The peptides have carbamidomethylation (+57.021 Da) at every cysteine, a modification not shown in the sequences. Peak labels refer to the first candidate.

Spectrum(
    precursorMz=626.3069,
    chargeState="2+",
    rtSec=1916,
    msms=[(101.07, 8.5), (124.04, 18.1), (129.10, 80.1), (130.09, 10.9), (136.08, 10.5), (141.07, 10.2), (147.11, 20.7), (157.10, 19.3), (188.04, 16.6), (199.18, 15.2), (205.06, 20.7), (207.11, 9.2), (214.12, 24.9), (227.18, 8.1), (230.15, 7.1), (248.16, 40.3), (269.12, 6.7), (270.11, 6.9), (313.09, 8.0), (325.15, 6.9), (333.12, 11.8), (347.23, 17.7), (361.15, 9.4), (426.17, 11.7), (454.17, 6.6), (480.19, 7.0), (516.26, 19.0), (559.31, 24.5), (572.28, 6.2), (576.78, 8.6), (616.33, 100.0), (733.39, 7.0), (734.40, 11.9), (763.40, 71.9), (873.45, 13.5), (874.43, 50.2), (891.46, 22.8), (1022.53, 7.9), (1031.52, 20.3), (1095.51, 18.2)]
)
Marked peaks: 101.07 = Imm-Q, 129.10 = a2, 130.09 = y1-NH3, 147.11 = y1, 157.10 = b2, 205.06 = int(GM[Oxidation]), 214.12 = b3, 230.15 = y2-H2O, 248.16 = y2, 270.11 = int(GPD), 333.12 = int(GM[Oxidation]Q), 347.23 = y3, 361.15 = b4, 480.19 = int(GM[Oxidation]QF), 559.31 = y5, 572.28 = b6-CH4SO, 616.33 = y6, 763.40 = y7, 873.45 = y8-H2O, 874.43 = y8-NH3, 891.46 = y8, 1031.52 = y10-CH4SO, 1095.51 = y10
Match: GVGM[Oxidation]QFGPDVTK (near certain)
Monoisotopic mass: 1250.5965 Da
Error: +2.2 ppm
Matched intensity: 77%
Bonds covered: 9 of 11
Protein's organism: Sordaria macrospora

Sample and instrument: Taxon: Sordaria macrospora. Sample details: strain: R19027 (wild type); genotype: wild type; genome: PRJNA391581; material: mycelium; time: 7 days; medium: BMM liquid medium; method: trypsin digestion, pH 8. The proteins had been digested by trypsin.